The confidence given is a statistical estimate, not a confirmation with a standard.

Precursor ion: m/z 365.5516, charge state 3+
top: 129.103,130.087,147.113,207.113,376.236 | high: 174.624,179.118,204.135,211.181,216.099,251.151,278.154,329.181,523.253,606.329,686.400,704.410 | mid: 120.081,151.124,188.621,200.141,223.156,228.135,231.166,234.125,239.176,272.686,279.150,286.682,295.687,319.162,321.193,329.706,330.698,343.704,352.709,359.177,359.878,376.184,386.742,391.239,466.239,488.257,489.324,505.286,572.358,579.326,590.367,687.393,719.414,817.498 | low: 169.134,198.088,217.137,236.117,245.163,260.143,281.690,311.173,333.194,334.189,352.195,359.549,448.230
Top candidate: [+26.0157]-VIHLTNLMK, 0.90
Mods: an acetaldehyde adduct on the N-terminus
Calculated mass: 1093.6318 Da
Share of listed intensity explained: 67%
Cleavages seen: 7 of 8
Neutral mass: 1093.633 Da
Ion assignments:
129.103  y1-H2O
130.087  y1-NH3
147.113  y1
188.621  b3 2+
198.088  int. TN-H2O
200.141  int. NL-CO
211.181  a2
216.099  int. TN
223.156  int. IH-CO
228.135  int. NL
239.176  b2
245.163  b4 2+
251.151  int. IH
260.143  y2-H2O
278.154  y2
286.682  b5-H2O 2+
295.687  b5 2+
311.173  int. LTN-H2O
329.181  int. LTN
343.704  b6-H2O 2+
352.709  b6 2+
359.177  int. NLM
359.549  p-H2O 3+
359.878  p-NH3 3+
376.236  b3
391.239  y3
466.239  int. HLTN
488.257  y4-NH3
489.324  b4
505.286  y4
572.358  b5-H2O
590.367  b5
606.329  y5
686.400  b6-H2O
704.410  b6
719.414  y6
817.498  b7

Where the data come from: The specimen is from Bombyx mori. Recorded for this sample: material: whole animal; time: pupa, day 3 post-pupation; stage: pupa. Peptides were produced with trypsin as the protease. Measured on Orbitrap Exploris 480 (HCD).